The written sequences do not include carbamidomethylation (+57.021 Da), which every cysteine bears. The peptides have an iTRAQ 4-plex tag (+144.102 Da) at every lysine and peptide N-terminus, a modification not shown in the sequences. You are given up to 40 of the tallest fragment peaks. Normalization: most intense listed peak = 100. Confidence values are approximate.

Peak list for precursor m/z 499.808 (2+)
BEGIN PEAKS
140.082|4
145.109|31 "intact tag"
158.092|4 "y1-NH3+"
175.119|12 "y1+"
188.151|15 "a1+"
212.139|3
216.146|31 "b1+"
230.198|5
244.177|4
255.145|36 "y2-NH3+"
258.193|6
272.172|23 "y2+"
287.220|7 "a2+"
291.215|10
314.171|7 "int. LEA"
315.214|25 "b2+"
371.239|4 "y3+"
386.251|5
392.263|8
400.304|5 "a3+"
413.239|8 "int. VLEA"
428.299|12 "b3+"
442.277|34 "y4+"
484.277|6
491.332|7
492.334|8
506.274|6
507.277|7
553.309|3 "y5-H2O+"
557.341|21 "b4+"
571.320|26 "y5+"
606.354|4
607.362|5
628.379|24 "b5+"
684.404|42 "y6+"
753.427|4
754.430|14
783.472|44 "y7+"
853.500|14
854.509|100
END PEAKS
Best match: AVLEAVPR [99%]
Theoretical neutral mass: 997.6042 Da
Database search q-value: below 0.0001
Measured neutral mass: 997.601 Da
Stretches of unproven order: none

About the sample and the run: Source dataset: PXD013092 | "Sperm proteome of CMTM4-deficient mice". The sample material stems from Mus musculus. Sample details: material: sperm; itraq mix: Cmtm4 knockout and wild type. Enzyme: trypsin. MS/MS acquired on Q Exactive.